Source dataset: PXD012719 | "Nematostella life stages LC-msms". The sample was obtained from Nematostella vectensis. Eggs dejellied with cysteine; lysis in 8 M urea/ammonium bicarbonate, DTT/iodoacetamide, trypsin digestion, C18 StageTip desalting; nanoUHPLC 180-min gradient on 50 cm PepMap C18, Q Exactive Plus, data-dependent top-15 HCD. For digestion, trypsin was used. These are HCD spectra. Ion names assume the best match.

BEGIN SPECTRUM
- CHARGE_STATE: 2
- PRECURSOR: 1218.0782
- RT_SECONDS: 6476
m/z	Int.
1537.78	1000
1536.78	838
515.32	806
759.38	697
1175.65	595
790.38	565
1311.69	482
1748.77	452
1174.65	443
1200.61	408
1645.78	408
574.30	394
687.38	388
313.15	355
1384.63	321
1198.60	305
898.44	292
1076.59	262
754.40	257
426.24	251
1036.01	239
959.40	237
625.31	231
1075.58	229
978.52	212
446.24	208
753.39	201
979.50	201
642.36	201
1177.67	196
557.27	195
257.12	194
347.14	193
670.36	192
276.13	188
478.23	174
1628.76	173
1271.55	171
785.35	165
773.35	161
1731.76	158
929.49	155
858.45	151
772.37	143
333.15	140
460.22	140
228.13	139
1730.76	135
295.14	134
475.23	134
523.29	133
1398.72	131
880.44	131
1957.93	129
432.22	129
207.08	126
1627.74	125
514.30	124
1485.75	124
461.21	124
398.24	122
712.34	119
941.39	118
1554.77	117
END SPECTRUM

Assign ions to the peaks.
y2 +GM: 207.08
y5 +LGT: 478.23
y8 +PTN: 790.38
y17: 1748.77
b4: 446.24
b5 +Q: 574.30
b6 +L: 687.38
b9 +PGH: 978.52
b11 +GY: 1198.60
b12 +L: 1311.69
b13 +S: 1398.72
b14 +S: 1485.75
b15 +C(cam): 1645.78
b18 +PTN: 1957.93
b19²⁺ +L: 1036.01
y4-H2O: 347.14
y5-H2O: 460.22
y8-H2O: 772.37
y8-NH3: 773.35
y17-H2O: 1730.76
y17-NH3: 1731.76
b5-NH3: 557.27
b6-NH3: 670.36
b15-NH3: 1628.76
internal-PTN-H2O: 295.14
internal-PTN: 313.15
internal-GFQ: 333.15
internal-PTNL: 426.24
internal-GFQQ: 461.21
internal-PGHGYL: 625.31

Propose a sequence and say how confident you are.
{"LGFQQLPGHGYLSSC(cam)PTNLGTGM": "99%"}

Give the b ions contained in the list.
b4, b5, b6, b9, b11, b12, b13, b14, b15, b18 and b19.

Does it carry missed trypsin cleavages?
No, none.

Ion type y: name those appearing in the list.
y2, y5, y8 and y17.